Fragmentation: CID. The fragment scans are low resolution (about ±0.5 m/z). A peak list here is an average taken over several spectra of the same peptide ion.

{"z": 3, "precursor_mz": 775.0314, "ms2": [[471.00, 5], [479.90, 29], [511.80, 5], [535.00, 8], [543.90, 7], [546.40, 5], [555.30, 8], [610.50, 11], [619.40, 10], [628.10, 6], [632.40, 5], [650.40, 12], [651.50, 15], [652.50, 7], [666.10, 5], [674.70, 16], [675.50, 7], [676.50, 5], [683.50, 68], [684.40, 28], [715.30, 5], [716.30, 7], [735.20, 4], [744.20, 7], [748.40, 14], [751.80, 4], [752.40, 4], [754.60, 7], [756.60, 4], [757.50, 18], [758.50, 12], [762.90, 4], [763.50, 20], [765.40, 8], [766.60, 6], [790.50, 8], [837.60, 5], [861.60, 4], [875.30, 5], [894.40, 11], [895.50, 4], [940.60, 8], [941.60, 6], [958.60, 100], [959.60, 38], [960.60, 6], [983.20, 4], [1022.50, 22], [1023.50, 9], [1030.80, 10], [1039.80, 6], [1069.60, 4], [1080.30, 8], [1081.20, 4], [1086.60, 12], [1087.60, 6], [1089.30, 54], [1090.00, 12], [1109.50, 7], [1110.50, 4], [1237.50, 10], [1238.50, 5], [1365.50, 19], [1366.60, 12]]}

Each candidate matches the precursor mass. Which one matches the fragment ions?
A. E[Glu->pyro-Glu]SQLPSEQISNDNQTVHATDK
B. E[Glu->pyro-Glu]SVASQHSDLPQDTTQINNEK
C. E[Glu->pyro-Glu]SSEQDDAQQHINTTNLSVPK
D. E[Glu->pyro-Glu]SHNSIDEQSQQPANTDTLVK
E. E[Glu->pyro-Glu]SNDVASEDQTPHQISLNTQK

D; E[Glu->pyro-Glu]SHNSIDEQSQQPANTDTLVK. Matches (b and y ions) = 3 for A, 2 for B, 8 for C, 25 for D and 2 for E.

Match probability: 99%
Peak assignments:
m/z 790.50: y7
m/z 861.60: y8
m/z 958.60: y9
m/z 479.90: y9^2
m/z 1086.60: y10
m/z 543.90: y10^2
m/z 651.50: y12^2
m/z 837.60: y15^2
m/z 650.40: b6
m/z 765.40: b7
m/z 894.40: b8
m/z 1022.50: b9
m/z 511.80: b9^2
m/z 1109.50: b10
m/z 555.30: b10^2
m/z 1237.50: b11
m/z 619.40: b11^2
m/z 1365.50: b12
m/z 683.50: b12^2
m/z 983.20: b18^2
m/z 1089.30: b20^2
m/z 940.60: y9-H2O
m/z 1069.60: y10-NH3
m/z 632.40: b6-H2O
m/z 748.40: b7-NH3
m/z 610.50: b11-H2O^2
m/z 895.50: b8 iso1
m/z 959.60: y9 iso1
m/z 1023.50: b9 iso1
m/z 1087.60: y10 iso1
m/z 1110.50: b10 iso1
m/z 1238.50: b11 iso1
m/z 1366.60: b12 iso1